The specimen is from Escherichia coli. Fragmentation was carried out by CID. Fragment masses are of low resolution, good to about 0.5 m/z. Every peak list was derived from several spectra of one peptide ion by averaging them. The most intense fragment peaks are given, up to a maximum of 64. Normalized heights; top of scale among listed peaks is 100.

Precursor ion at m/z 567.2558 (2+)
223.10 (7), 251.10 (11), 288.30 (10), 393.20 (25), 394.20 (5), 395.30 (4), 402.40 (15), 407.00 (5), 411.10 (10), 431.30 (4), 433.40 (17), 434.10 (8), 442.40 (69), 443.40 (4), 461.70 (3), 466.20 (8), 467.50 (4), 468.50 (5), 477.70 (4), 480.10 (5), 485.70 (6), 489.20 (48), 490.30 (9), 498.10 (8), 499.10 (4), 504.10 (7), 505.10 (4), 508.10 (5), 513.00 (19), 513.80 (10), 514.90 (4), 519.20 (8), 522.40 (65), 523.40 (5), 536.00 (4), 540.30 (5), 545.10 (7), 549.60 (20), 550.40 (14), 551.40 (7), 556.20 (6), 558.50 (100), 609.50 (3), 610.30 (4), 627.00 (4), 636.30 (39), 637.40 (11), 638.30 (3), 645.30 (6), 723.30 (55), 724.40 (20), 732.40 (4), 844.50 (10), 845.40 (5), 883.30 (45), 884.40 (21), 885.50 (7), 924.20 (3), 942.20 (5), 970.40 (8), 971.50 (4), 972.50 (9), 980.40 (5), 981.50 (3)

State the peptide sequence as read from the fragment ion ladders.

Precursor neutral mass is 1132.497 Da (m/z 567.2558, charge state 2+).

Start at 19.018 (water plus a proton) and follow the y series from the C-terminus:
y2 288.30: +269.28 = tentatively L/I + R, order unknown
y3 402.40: +114.10 = N
y4 489.20: +86.80 = S
y5 636.30: +147.10 = F
y6 723.30: +87.00 = S
y 883.30: +160.00 = tentatively C + G, order unknown
y 970.40: +87.10 = S
Last y ion to whole peptide (MH+): 163.10 = Y

Start at 1.007 (a proton) and follow the b series from the N-terminus:
b2 251.10: +250.09 = tentatively C + F, or C + M(+15.99), or H + L/I, or S + Y, order unknown
b 411.10: +160.00 = tentatively C + G, order unknown
b 498.10: +87.00 = S
b 645.30: +147.20 = F

Together the steps give YS<160.00>SFSN<269.28>, with each open stretch written as its mass.

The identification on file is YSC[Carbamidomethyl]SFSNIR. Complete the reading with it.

C[Carbamidomethyl] accounts for the 160.00 gap (calc. 160.031).
IR accounts for the 269.28 gap (calc. 269.185).
The peptide's calculated mass is 1132.497 Da.

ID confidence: near certain
Peaks accounted for:
- 223.10: a2
- 251.10: b2
- 288.30: y2
- 393.20: b3-H2O
- 394.20: b3-H2O isotope
- 402.40: y3
- 411.10: b3
- 433.40: y7-H2O 2+
- 442.40: y7 2+
- 480.10: b4-H2O
- 485.70: y8 2+
- 489.20: y4
- 490.30: y4 isotope
- 498.10: b4
- 558.50: precursor-H2O 2+
- 636.30: y5
- 637.40: y5 isotope
- 645.30: b5
- 723.30: y6
- 724.40: y6 isotope
- 883.30: y7
- 884.40: y7 isotope
- 970.40: y8
- 971.50: y8 isotope